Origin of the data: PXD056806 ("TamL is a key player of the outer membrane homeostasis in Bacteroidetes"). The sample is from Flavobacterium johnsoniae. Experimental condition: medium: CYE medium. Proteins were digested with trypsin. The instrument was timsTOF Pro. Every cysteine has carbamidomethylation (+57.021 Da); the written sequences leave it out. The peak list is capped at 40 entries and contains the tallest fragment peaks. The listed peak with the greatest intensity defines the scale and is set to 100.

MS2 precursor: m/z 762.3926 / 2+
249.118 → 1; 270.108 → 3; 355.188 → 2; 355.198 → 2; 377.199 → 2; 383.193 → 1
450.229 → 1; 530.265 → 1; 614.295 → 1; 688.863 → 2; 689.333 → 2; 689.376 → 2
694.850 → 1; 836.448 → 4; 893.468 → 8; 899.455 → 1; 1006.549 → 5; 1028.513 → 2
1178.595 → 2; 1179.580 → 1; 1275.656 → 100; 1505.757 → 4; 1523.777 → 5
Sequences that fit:
1. FTPGDLGFQAIETK (0.99)
Elemental formula: C70H106N16O22
Bond coverage: 8 of 13
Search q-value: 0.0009
Neutral mass: 1522.771 Da
Peptide ends: one end was not made by the enzyme
Stretches of unproven order: G4-D5, Q9-I11, E12-K14
Peak identities: 249.118 is b2 | 270.108 is PGD internal | 377.199 is y3 | 383.193 is PGDL internal | 688.863 is y13++ | 689.376 is y6 | 836.448 is y7 | 893.468 is y8 | 1006.549 is y9 | 1178.595 is y11 | 1275.656 is y12